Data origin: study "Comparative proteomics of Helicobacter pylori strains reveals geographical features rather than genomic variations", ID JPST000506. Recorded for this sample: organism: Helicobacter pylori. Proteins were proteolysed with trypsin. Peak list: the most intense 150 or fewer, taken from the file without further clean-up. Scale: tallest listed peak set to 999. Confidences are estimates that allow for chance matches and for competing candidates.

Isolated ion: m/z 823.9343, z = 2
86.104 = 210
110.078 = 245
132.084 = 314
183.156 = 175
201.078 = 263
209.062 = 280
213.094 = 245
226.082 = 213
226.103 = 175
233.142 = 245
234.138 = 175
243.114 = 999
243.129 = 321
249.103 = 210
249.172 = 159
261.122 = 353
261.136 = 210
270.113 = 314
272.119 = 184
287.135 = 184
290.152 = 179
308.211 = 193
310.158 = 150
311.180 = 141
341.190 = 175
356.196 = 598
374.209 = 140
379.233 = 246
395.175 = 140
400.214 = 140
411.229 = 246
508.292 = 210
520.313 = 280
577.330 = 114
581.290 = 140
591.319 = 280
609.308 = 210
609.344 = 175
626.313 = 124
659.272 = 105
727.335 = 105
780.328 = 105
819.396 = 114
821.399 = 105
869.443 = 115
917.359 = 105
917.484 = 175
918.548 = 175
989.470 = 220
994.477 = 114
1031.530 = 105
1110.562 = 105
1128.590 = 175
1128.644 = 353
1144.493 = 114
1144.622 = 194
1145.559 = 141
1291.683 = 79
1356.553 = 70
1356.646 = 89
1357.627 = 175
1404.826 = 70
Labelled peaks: y4 520.31, y7^2 411.23, y10 1128.64, y11 1291.68, y12 1404.83, b2 243.11, b3 356.20, y8-NH3 917.48, b2-NH3 226.08, b10-NH3 1110.56, int IYP 374.21, int PPLA 379.23
Best hit: NQIYPPLAETPYIK 90%
Mods: none
Formula: C78H119N17O22
Calculated monoisotopic mass: 1645.8716 Da
Mass error: -10.6 ppm
Explained intensity: 28%
Cleavages seen: 5 of 13
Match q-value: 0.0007
Species: Helicobacter pylori
Measured neutral mass: 1645.854 Da
Order taken from the database: N1-Q2, P5-L7, A8-T10, P11-K14